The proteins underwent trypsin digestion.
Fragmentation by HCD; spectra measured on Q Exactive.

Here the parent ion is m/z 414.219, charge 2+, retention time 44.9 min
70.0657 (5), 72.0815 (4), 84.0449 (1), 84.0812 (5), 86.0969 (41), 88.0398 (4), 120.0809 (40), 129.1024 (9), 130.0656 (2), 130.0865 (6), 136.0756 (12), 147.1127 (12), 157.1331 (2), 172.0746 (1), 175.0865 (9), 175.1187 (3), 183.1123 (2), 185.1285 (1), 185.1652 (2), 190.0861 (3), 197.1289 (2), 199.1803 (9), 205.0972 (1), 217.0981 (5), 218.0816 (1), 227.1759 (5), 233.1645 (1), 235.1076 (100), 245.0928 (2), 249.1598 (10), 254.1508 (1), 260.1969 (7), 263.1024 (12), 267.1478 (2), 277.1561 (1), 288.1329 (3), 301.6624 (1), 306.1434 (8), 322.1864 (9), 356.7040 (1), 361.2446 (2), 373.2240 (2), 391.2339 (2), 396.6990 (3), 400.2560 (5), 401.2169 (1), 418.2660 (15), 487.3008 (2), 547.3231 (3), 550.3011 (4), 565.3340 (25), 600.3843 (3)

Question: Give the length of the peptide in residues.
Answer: It contains 7 residues.

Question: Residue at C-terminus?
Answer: K (lysine).

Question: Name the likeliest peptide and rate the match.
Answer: DFFGTIK
Conf.: 99%

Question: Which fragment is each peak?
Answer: 84.0812 is immonium K-NH3, 86.0969 is immonium L/I, 88.0398 is a1, 120.0809 is immonium F, 129.1024 is y1-H2O, 130.0865 is y1-NH3, 147.1127 is y1, 205.0972 is int(FG), 235.1076 is a2, 245.0928 is b2-H2O, 260.1969 is y2, 263.1024 is b2, 288.1329 is int(FGT-H2O), 306.1434 is int(FGT), 356.7040 is y6++, 361.2446 is y3, 400.2560 is y4-H2O, 418.2660 is y4, 547.3231 is y5-H2O, 565.3340 is y5